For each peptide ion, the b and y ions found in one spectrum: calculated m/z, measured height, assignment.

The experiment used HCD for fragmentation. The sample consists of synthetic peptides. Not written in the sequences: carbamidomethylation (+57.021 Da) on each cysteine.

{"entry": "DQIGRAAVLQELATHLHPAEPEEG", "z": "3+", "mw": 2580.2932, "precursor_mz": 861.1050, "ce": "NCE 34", "x": [205.082, 244.093, 334.124, 356.690, 406.225, 431.177, 433.188, 462.767, 526.796, 558.259, 570.299, 591.317, 641.337, 647.859, 683.378, 712.374, 728.310, 733.902, 802.431, 811.442, 858.973, 865.369, 924.526, 927.503, 976.029, 978.453, 1011.548, 1052.585, 1076.069, 1115.512, 1181.627, 1189.117, 1216.559, 1287.596, 1294.711, 1365.749, 1466.796], "ab": [5, 23, 9, 4, 7, 100, 1, 7, 8, 1, 3, 20, 3, 5, 4, 15, 21, 3, 29, 41, 34, 6, 24, 40, 4, 3, 13, 9, 39, 3, 14, 4, 4, 4, 3, 4, 3], "assignment": ["y2", "b2", "y3", "b7++", "b8++", "y4", "y8++", "b9++", "b10++", "y10++", "b5", "b11++", "b6", "b12++", "b13++", "b7", "y7", "b14++", "b15++", "b8", "b16++", "y8", "b9", "b17++", "b18++", "y9", "b19++", "b10", "b20++", "y10", "b11", "b22++", "y11", "y12", "b12", "b13", "b14"]}

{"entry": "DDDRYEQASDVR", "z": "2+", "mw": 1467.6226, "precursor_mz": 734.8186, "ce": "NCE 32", "x": [175.119, 231.061, 274.187, 346.088, 389.214, 476.246, 497.199, 502.189, 547.283, 562.278, 619.792, 665.253, 675.342, 677.305, 794.295, 804.385, 922.354, 967.448, 993.391, 1080.423, 1195.450, 1294.518], "ab": [17, 3, 100, 2, 1, 4, 2, 4, 5, 23, 78, 1, 7, 23, 6, 5, 3, 8, 2, 7, 54, 3], "assignment": ["y1", "b2", "y2", "b3", "y3", "y4", "b8++", "b4", "y5", "y9++", "y10++", "b5", "y6", "y11++", "b6", "y7", "b7", "y8", "b8", "b9", "b10", "b11"]}

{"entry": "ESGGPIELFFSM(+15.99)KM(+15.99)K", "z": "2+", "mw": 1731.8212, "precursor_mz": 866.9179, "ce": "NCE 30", "x": [147.113, 217.082, 294.148, 331.125, 422.243, 428.178, 541.262, 569.279, 596.791, 656.311, 701.859, 730.370, 758.881, 783.388, 802.397, 803.379, 930.457, 950.447, 1063.531, 1077.525, 1192.574, 1305.658, 1402.711], "ab": [21, 6, 33, 17, 19, 4, 33, 21, 6, 58, 85, 31, 46, 29, 31, 94, 12, 100, 96, 6, 83, 12, 15], "assignment": ["y1", "b2", "y2", "b4", "y3", "b5", "b6", "y4", "y9++", "y5", "y11++", "y12++", "y13++", "b8", "y14++", "y6", "b9", "y7", "y8", "b10", "y9", "y10", "y11"]}

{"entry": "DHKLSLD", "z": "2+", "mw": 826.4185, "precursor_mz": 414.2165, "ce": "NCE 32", "x": [134.045, 247.129, 247.640, 253.093, 291.156, 334.161, 347.698, 356.703, 381.188, 447.245, 494.272, 575.340, 581.304, 694.388, 712.399], "ab": [49, 21, 2, 100, 4, 1, 13, 27, 29, 2, 35, 30, 31, 6, 2], "assignment": ["y1", "y2", "b4++", "b2", "b5++", "y3", "b6++", "y6++", "b3", "y4", "b4", "y5", "b5", "b6", "y6"]}

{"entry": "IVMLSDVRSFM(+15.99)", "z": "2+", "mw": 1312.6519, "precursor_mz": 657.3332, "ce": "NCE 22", "x": [166.053, 213.160, 313.122, 344.200, 400.154, 457.284, 485.737, 544.316, 551.257, 556.255, 600.791, 655.323, 659.343, 758.412, 770.350, 857.382, 914.513, 970.466, 1001.545, 1101.507, 1148.613, 1200.575], "ab": [18, 100, 6, 66, 6, 25, 5, 8, 81, 17, 11, 18, 6, 4, 27, 95, 6, 47, 4, 86, 10, 5], "assignment": ["y1", "b2", "y2", "b3", "y3", "b4", "y8++", "b5", "y9++", "y4", "y10++", "y5", "b6", "b7", "y6", "y7", "b8", "y8", "b9", "y9", "b10", "y10"]}

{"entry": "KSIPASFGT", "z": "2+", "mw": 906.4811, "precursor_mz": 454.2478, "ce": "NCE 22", "x": [120.066, 177.087, 216.134, 324.155, 329.218, 366.208, 394.719, 411.187, 426.271, 482.225, 497.308, 579.277, 584.340, 692.361, 731.409, 788.430], "ab": [31, 37, 4, 9, 68, 3, 11, 5, 4, 5, 13, 100, 34, 3, 64, 43], "assignment": ["y1", "y2", "b2", "y3", "b3", "b7++", "b8++", "y4", "b4", "y5", "b5", "y6", "b6", "y7", "b7", "b8"]}

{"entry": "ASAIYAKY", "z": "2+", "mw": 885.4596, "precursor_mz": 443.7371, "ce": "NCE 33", "x": [159.076, 182.081, 230.114, 272.642, 310.176, 329.184, 343.198, 381.213, 506.261, 544.277, 657.361, 728.398, 815.430], "ab": [49, 20, 12, 1, 100, 5, 6, 58, 4, 83, 27, 19, 9], "assignment": ["b2", "y1", "b3", "y4++", "y2", "y5++", "b4", "y3", "b5", "y4", "y5", "y6", "y7"]}

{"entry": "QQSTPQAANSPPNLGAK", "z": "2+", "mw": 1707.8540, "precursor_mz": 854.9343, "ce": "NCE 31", "x": [147.113, 218.150, 257.124, 275.171, 344.156, 388.255, 445.204, 502.298, 542.257, 584.309, 599.351, 632.836, 670.315, 683.360, 696.404, 741.353, 783.436, 812.390, 897.479, 968.516, 1013.465, 1039.553, 1167.612, 1264.664, 1365.712, 1452.744], "ab": [5, 4, 22, 16, 9, 9, 7, 3, 2, 1, 13, 37, 2, 3, 100, 1, 29, 1, 24, 31, 1, 30, 5, 81, 6, 15], "assignment": ["y1", "y2", "b2", "y3", "b3", "y4", "b4", "y5", "b5", "y12++", "y6", "y13++", "b6", "y14++", "y7", "b7", "y8", "b8", "y9", "y10", "b10", "y11", "y12", "y13", "y14", "y15"]}

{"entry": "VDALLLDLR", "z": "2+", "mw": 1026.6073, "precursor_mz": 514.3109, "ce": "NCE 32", "x": [175.119, 215.103, 286.140, 288.203, 315.203, 399.224, 403.230, 512.308, 516.314, 629.398, 742.482, 813.519, 928.546], "ab": [8, 68, 71, 100, 1, 10, 17, 2, 46, 92, 33, 53, 36], "assignment": ["y1", "b2", "b3", "y2", "y5++", "b4", "y3", "b5", "y4", "y5", "y6", "y7", "y8"]}

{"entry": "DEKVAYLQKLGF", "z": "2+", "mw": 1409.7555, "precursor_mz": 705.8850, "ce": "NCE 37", "x": [166.086, 223.108, 245.077, 336.192, 353.218, 373.172, 464.287, 472.240, 543.277, 592.345, 705.429, 706.341, 819.425, 868.493, 939.530, 947.483, 1038.598], "ab": [80, 33, 30, 11, 27, 33, 88, 100, 35, 23, 23, 27, 17, 14, 20, 11, 6], "assignment": ["y1", "y2", "b2", "y3", "y6++", "b3", "y4", "b4", "b5", "y5", "y6", "b6", "b7", "y7", "y8", "b8", "y9"]}

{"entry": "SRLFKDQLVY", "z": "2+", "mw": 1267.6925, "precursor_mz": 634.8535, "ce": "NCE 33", "x": [182.081, 244.140, 281.150, 357.224, 374.211, 438.240, 494.782, 504.293, 513.287, 544.317, 632.388, 747.415, 875.473, 988.557, 1087.626], "ab": [26, 19, 28, 18, 27, 34, 62, 100, 4, 50, 48, 62, 47, 32, 4], "assignment": ["y1", "b2", "y2", "b3", "b6++", "b7++", "b8++", "b4", "y8++", "b9++", "b5", "b6", "b7", "b8", "b9"]}